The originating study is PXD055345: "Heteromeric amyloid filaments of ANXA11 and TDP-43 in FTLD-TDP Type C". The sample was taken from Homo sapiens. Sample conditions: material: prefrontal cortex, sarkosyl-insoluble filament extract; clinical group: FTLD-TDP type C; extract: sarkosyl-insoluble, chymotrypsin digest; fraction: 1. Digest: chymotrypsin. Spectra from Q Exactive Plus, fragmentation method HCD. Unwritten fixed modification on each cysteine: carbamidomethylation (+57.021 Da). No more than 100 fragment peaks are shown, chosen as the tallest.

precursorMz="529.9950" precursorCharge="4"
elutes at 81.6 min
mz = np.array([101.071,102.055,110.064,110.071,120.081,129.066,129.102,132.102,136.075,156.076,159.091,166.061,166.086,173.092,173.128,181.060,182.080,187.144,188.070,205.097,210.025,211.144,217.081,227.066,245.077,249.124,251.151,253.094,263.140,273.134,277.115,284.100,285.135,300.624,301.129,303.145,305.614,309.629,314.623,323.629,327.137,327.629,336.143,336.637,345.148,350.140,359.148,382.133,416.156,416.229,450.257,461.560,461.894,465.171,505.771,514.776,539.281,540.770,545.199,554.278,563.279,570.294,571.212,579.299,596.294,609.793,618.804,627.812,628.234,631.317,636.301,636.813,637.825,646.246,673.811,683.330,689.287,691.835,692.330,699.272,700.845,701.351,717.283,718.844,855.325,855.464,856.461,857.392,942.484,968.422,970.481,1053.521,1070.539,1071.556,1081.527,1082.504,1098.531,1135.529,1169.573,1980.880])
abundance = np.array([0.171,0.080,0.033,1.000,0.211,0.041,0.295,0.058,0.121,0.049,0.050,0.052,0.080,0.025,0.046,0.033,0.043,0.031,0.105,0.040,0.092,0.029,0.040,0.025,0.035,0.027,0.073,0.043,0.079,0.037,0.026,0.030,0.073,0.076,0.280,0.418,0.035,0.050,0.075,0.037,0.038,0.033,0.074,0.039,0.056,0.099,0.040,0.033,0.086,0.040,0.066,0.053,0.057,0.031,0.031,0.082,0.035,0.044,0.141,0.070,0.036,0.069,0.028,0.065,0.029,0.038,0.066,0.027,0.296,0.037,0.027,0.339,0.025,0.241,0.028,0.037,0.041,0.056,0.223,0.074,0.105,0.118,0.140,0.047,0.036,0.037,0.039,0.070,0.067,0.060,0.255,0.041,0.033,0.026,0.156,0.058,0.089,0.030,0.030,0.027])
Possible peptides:
1. YHDETAQDEEDRVLIHF: 0.99
PTMs: none
Precursor error: +0.5 ppm
Matched intensity: 61%
Cleavages seen: 12 of 16
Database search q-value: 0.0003
Organism: Homo sapiens
Residues the ladder does not order: Y1-H2, D11-L14
Ion assignments: 166.086 y1, 303.145 y2, 416.229 y3, 450.257 y7++, 514.776 y8++, 579.299 y9++, 636.813 y10++, 700.845 y11++, 301.129 b2, 416.156 b3, 545.199 b4, 646.246 b5, 323.629 b5++, 717.283 b6, 359.148 b6++, 285.135 y2-H2O, 505.771 y8-H2O++, 570.294 y9-H2O++, 627.812 y10-H2O++, 691.835 y11-H2O++, 692.330 y11-NH3++, 628.234 b5-H2O, 314.623 b5-H2O++, 699.272 b6-H2O, 350.140 b6-H2O++, 273.134 a2, 689.287 a6, 173.092 TA internal, 217.081 DE-CO internal, 227.066 DE-H2O internal, 245.077 DE internal, 251.151 IH internal, 253.094 HD internal, 382.133 HDE internal, 101.071 imm. Q, 102.055 imm. E, 110.071 imm. H, 120.081 imm. F, 136.075 imm. Y, 701.351 y11++ iso1